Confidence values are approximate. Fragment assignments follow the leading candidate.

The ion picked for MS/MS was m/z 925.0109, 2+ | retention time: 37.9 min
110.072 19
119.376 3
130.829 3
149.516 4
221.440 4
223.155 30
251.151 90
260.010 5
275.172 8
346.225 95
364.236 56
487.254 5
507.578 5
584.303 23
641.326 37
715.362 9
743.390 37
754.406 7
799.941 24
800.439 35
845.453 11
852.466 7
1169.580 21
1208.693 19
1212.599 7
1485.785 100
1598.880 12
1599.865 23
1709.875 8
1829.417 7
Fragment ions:
y3: 275.172
y5: 487.254
y6: 584.303
y7: 641.326
y8: 754.406
y16: 1485.785
y16^2: 743.390
y17: 1598.880
y17^2: 799.941
b2: 251.151
b3: 364.236
b9: 845.453
b12: 1208.693
b3-18: 346.225
a2: 223.155
imm(H): 110.072
y17^2 13C: 800.439
Top hit: HLLPAAGGQHLLGPPDGAK [90%]
Modified residues: none
Chemical formula: C83H133N25O23
Monoisotopic mass: 1848.0006 Da
Matched intensity: 85%
Precursor neutral mass: 1848.007 Da

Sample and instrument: Sampled organism(s): Homo sapiens. Fragment ions were generated by HCD.